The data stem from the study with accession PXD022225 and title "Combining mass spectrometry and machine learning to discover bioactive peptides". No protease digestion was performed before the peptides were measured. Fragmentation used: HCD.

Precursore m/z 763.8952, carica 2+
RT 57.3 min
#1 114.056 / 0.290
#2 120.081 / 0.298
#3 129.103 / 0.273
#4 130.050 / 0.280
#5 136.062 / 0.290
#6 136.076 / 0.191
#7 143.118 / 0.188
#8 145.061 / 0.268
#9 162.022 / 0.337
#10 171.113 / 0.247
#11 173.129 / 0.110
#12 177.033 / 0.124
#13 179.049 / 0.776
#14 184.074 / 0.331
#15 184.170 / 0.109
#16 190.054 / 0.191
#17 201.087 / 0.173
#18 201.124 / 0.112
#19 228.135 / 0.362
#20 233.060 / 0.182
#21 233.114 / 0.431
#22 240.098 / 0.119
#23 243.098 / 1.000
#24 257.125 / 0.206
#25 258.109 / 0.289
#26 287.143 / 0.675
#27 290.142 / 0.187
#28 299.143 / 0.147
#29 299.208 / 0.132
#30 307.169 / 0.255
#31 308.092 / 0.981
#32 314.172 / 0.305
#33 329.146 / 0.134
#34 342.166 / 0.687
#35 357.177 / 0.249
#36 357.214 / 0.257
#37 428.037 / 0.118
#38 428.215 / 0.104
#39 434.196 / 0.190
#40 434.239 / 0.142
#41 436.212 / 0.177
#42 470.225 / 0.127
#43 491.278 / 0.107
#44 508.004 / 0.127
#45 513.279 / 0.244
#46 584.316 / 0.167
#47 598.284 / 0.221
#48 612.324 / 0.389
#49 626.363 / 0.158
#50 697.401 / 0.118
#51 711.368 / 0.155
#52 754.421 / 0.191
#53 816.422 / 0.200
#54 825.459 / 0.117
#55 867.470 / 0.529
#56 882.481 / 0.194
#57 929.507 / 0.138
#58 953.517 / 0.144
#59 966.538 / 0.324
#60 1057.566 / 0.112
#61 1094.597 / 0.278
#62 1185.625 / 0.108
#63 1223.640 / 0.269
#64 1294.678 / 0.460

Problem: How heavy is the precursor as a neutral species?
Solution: A neutral mass of 1525.776 Da follows from (m/z − 1.00728) × 2.

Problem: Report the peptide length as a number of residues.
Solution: Its length is 13 residues.

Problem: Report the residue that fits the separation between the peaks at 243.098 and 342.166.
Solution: Delta = 99.068; match: valine (V) (residue mass 99.068).

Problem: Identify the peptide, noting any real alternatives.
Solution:
  [Acetyl]-AEVQQLRVQEAVD (confident, 99%)

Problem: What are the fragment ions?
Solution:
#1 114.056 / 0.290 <b1>
#2 120.081 / 0.298 <unassigned>
#3 129.103 / 0.273 <unassigned>
#4 130.050 / 0.280 <unassigned>
#5 136.062 / 0.290 <unassigned>
#6 136.076 / 0.191 <unassigned>
#7 143.118 / 0.188 <unassigned>
#8 145.061 / 0.268 <unassigned>
#9 162.022 / 0.337 <unassigned>
#10 171.113 / 0.247 <unassigned>
#11 173.129 / 0.110 <unassigned>
#12 177.033 / 0.124 <unassigned>
#13 179.049 / 0.776 <unassigned>
#14 184.074 / 0.331 <unassigned>
#15 184.170 / 0.109 <unassigned>
#16 190.054 / 0.191 <unassigned>
#17 201.087 / 0.173 <unassigned>
#18 201.124 / 0.112 <unassigned>
#19 228.135 / 0.362 <unassigned>
#20 233.060 / 0.182 <unassigned>
#21 233.114 / 0.431 <y2>
#22 240.098 / 0.119 <unassigned>
#23 243.098 / 1.000 <b2>
#24 257.125 / 0.206 <unassigned>
#25 258.109 / 0.289 <unassigned>
#26 287.143 / 0.675 <unassigned>
#27 290.142 / 0.187 <unassigned>
#28 299.143 / 0.147 <unassigned>
#29 299.208 / 0.132 <unassigned>
#30 307.169 / 0.255 <unassigned>
#31 308.092 / 0.981 <unassigned>
#32 314.172 / 0.305 <a3>
#33 329.146 / 0.134 <int(QEA)>
#34 342.166 / 0.687 <b3>
#35 357.177 / 0.249 <int(EVQ)>
#36 357.214 / 0.257 <unassigned>
#37 428.037 / 0.118 <unassigned>
#38 428.215 / 0.104 <int(VQEA)>
#39 434.196 / 0.190 <unassigned>
#40 434.239 / 0.142 <b7(2+)>
#41 436.212 / 0.177 <unassigned>
#42 470.225 / 0.127 <b4>
#43 491.278 / 0.107 <unassigned>
#44 508.004 / 0.127 <unassigned>
#45 513.279 / 0.244 <int(RVQE)>
#46 584.316 / 0.167 <y10-H2O(2+)>
#47 598.284 / 0.221 <b5>
#48 612.324 / 0.389 <b10(2+)>
#49 626.363 / 0.158 <unassigned>
#50 697.401 / 0.118 <unassigned>
#51 711.368 / 0.155 <b6>
#52 754.421 / 0.191 <unassigned>
#53 816.422 / 0.200 <y7>
#54 825.459 / 0.117 <unassigned>
#55 867.470 / 0.529 <b7>
#56 882.481 / 0.194 <unassigned>
#57 929.507 / 0.138 <y8>
#58 953.517 / 0.144 <unassigned>
#59 966.538 / 0.324 <b8>
#60 1057.566 / 0.112 <y9>
#61 1094.597 / 0.278 <b9>
#62 1185.625 / 0.108 <y10>
#63 1223.640 / 0.269 <b10>
#64 1294.678 / 0.460 <b11>